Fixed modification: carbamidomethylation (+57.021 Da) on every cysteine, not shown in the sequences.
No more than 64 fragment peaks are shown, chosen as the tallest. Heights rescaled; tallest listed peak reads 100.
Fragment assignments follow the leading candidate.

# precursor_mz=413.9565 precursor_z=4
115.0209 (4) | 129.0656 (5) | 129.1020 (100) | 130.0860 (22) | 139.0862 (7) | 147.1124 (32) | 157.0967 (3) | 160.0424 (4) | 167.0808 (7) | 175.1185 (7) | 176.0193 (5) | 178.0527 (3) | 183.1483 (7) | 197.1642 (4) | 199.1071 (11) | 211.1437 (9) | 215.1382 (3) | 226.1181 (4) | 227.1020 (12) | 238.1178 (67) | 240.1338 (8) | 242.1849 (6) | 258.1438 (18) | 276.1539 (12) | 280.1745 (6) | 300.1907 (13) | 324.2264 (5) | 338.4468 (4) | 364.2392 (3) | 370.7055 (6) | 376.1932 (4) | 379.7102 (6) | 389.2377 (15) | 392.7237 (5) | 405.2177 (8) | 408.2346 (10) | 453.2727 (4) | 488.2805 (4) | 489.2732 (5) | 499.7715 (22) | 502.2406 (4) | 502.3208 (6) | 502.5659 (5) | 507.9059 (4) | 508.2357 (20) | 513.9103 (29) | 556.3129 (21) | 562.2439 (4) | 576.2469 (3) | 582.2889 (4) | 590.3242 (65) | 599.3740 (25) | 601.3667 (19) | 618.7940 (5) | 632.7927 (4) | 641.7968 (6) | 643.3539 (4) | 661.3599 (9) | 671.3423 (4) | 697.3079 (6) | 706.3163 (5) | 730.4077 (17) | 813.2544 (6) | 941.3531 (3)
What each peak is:
mz,ion
147.1124,y1 +K
389.2377,y3 +EL
502.3208,y4 +I
129.1020,y1-H2O
130.0860,y1-NH3
242.1849,y2-H2O
379.7102,y6-NH3(2+)
Shortlist:
1) QVDIM(+15.99)QM(+15.99)CIIELK (confidence 0.65)
Neutral mass: 1651.797 Da

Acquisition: Organisms in this study: Homo sapiens and Mus musculus. Protein digestion was performed with trypsin. Acquisition instrument: Q Exactive.